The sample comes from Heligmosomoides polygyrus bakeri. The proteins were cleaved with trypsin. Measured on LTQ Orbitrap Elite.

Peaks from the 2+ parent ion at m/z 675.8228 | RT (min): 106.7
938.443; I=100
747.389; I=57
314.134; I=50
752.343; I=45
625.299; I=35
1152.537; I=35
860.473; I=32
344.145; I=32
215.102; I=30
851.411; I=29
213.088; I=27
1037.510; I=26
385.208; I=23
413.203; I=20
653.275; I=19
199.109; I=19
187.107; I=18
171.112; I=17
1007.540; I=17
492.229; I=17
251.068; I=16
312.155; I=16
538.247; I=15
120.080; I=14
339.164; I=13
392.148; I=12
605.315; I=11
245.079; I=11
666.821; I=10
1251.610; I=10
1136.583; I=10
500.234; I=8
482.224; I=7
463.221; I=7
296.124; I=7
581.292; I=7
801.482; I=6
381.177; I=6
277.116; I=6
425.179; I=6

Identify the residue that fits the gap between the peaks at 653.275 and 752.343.
A residue mass of 99.068, that of valine (V), matches the observed gap of 99.068.

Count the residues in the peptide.
Its length is 12 residues.

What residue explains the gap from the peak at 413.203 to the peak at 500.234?
The difference is 87.031, which corresponds to serine (S), residue mass 87.032.

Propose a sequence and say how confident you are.
TPDVSVVDLTC[Methylthio]R (almost certain)

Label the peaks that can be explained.
938.443 [y8+], 314.134 [b3+], 752.343 [y6+], 625.299 [y11++], 1152.537 [y10+], 215.102 [int DV], 851.411 [y7+], 213.088 [int PD], 1037.510 [y9+], 385.208 [a4+], 413.203 [b4+], 653.275 [y5+], 199.109 [b2+], 187.107 [int VS], 171.112 [a2+], 312.155 [int PDV], 538.247 [y4+], 666.821 [precursor-H2O++], 500.234 [b5+], 482.224 [b5-H2O+], 296.124 [b3-H2O+], 581.292 [b6-H2O+]

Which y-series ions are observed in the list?
y4, y5, y6, y7, y8, y9, y10 and y11.

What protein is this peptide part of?
Glyceraldehyde-3-phosphate dehydrogenase (HPBE_LOCUS4042, A0A3P7XJP6), residues 243 to 254.